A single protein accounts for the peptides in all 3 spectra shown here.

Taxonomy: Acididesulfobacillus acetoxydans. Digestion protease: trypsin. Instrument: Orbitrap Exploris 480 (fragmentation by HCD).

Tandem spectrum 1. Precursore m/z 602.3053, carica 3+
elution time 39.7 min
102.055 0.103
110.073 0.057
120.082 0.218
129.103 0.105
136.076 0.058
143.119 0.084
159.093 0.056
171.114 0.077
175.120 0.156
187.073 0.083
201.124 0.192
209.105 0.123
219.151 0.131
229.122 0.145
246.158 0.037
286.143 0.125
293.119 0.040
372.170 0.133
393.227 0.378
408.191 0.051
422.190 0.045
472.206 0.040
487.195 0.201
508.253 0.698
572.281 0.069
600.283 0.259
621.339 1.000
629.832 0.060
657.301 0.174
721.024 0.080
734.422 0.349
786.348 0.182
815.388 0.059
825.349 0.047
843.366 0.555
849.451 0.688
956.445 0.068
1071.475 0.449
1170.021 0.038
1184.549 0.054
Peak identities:
| m/z | ion |
|---|---|
| 102.055 | immonium E |
| 110.073 | immonium H |
| 120.082 | immonium F |
| 136.076 | immonium Y |
| 143.119 | internal-IG-CO |
| 171.114 | internal-IG |
| 175.120 | y1 |
| 187.073 | internal-GE |
| 201.124 | internal-DI-CO |
| 209.105 | b2 |
| 229.122 | internal-DI |
| 246.158 | y2 |
| 286.143 | internal-DIG |
| 372.170 | b3 |
| 393.227 | y3 |
| 422.190 | b8 2+ |
| 487.195 | b4 |
| 508.253 | y4 |
| 600.283 | b5 |
| 621.339 | y5 |
| 657.301 | b6 |
| 734.422 | y6 |
| 786.348 | b7 |
| 825.349 | b8-H2O |
| 843.366 | b8 |
| 849.451 | y7 |
| 956.445 | b9 |
| 1071.475 | b10 |
| 1184.549 | b11 |
Best candidate: AHYDIGEGLDILDFAR
Certainty: very high
Competing matches: none in contention

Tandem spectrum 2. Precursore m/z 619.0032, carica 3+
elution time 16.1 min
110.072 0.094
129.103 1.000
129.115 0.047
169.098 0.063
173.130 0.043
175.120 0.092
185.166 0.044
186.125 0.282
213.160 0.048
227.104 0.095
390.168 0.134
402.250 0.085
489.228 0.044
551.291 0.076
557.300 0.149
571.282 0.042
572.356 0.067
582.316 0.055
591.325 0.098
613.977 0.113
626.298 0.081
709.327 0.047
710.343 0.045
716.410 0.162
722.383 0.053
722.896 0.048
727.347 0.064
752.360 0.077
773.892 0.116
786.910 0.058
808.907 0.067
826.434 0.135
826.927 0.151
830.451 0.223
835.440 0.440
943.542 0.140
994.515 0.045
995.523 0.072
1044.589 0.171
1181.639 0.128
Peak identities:
| m/z | ion |
|---|---|
| 110.072 | immonium H |
| 129.115 | immonium R |
| 169.098 | b2-NH3 |
| 175.120 | y1 |
| 186.125 | b2 |
| 227.104 | internal-PE |
| 390.168 | internal-PEY |
| 402.250 | y4 |
| 572.356 | y6 |
| 582.316 | y12-H2O 2+ |
| 591.325 | y12 2+ |
| 626.298 | internal-PEYVH |
| 716.410 | y8 |
| 722.383 | y14 2+ |
| 727.347 | internal-PEYVHT |
| 786.910 | y15 2+ |
| 826.434 | y16-H2O 2+ |
| 826.927 | y16-NH3 2+ |
| 830.451 | y9 |
| 835.440 | y16 2+ |
| 943.542 | y10 |
| 1044.589 | y11 |
| 1181.639 | y12 |
Best candidate: GKPEYVHTLNGSGLAVGR
Certainty: very high
Competing matches: none in contention

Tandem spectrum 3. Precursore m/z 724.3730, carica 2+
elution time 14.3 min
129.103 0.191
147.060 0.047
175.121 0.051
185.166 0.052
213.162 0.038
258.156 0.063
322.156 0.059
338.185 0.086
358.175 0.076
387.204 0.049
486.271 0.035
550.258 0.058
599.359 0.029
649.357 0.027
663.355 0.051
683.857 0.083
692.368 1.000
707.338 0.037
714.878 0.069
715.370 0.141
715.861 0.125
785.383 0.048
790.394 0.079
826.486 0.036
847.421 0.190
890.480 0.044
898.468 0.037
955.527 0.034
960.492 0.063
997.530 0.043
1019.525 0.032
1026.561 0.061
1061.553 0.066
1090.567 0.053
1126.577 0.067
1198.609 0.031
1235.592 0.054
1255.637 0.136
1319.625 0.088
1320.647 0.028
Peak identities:
| m/z | ion |
|---|---|
| 175.121 | y1 |
| 258.156 | y2-CH4SO |
| 322.156 | y2 |
| 358.175 | b4 |
| 387.204 | y3-CH4SO |
| 486.271 | y4-CH4SO |
| 550.258 | y4 |
| 663.355 | y5 |
| 692.368 | p-CH4SO 2+ |
| 715.370 | p-H2O 2+ |
| 715.861 | p-NH3 2+ |
| 785.383 | b8 |
| 826.486 | y7-CH4SO |
| 890.480 | y7 |
| 898.468 | b9 |
| 955.527 | y8-CH4SO |
| 997.530 | b10 |
| 1019.525 | y8 |
| 1026.561 | y9-CH4SO |
| 1090.567 | y9 |
| 1126.577 | b11 |
| 1198.609 | y11-CH4SO |
| 1255.637 | y12-CH4SO |
| 1319.625 | y12 |
Best candidate: KGGDAENLIVEM[Oxidation]R
Certainty: very high
Competing matches: none in contention

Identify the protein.
Serine--tRNA ligase (serS, A0A8S0W1T1).

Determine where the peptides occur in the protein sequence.
KGGDAENLIVEMR (64-76), AHYDIGEGLDILDFAR (138-153), GKPEYVHTLNGSGLAVGR (372-389).

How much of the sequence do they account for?
11% coverage, from 47 of 421 residues.